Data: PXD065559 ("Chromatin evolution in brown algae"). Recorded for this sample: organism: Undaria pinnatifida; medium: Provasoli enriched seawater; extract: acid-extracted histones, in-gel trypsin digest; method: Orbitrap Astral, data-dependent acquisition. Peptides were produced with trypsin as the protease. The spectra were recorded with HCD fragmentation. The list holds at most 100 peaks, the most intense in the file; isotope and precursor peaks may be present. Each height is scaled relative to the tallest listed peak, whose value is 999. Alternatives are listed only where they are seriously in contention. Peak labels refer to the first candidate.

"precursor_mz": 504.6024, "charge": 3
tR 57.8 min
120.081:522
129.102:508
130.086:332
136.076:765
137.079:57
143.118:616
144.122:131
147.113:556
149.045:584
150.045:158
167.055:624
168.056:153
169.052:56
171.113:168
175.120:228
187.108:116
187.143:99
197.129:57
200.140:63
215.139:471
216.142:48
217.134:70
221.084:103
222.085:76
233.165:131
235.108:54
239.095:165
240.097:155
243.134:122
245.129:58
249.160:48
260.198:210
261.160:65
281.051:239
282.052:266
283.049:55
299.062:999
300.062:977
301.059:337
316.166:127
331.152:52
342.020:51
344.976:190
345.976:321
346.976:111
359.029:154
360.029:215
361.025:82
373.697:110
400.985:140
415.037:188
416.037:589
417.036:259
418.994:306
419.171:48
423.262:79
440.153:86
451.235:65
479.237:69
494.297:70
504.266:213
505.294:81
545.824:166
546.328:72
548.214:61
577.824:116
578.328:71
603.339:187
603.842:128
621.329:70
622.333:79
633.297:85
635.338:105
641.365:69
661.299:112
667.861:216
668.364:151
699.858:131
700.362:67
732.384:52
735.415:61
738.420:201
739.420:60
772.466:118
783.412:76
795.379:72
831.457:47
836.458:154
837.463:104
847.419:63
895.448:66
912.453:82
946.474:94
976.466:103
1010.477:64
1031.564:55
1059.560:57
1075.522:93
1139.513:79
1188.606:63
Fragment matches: 147.113 = y1 +K | 260.198 = y2 +L | 423.262 = y3 +Y | 494.297 = y4 +A | 641.365 = y5 +F | 738.420 = y6 +P | 577.824 = y9²⁺ +M(+15.99)RI | 635.338 = y10²⁺ +D | 699.858 = y11²⁺ +E | 243.134 = b2 +LE | 661.299 = b5 +DM(+15.99)R | 331.152 = b5²⁺ | 129.102 = y1-H2O | 130.086 = y1-NH3 | 545.824 = y9-CH4SO²⁺ | 603.339 = y10-CH4SO²⁺ | 667.861 = y11-CH4SO²⁺ | 1188.606 = b10-CH4SO | 215.139 = a2 | 316.166 = int. PFA | 419.171 = int. DM(+15.99)R | 548.214 = int. EDM(+15.99)R | 120.081 = imm(F) | 136.076 = imm(Y) | 137.079 = imm(Y) iso1 | 216.142 = a2 iso1 | 546.328 = y9-CH4SO²⁺ iso1 | 578.328 = y9²⁺ iso1 | 603.842 = y10-CH4SO²⁺ iso1 | 668.364 = y11-CH4SO²⁺ iso1 | 700.362 = y11²⁺ iso1 | 739.420 = y6 iso1
Candidate sequences:
1. LEDM(+15.99)RIPFAYLK	high
Mods: oxidation on M4 | Formula: C70H110N16O19S | Theoretical neutral mass: 1510.7854 Da | Matched intensity: 34% | Bonds covered: 10 of 11 | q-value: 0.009 | Stretches of unproven order: M4-R5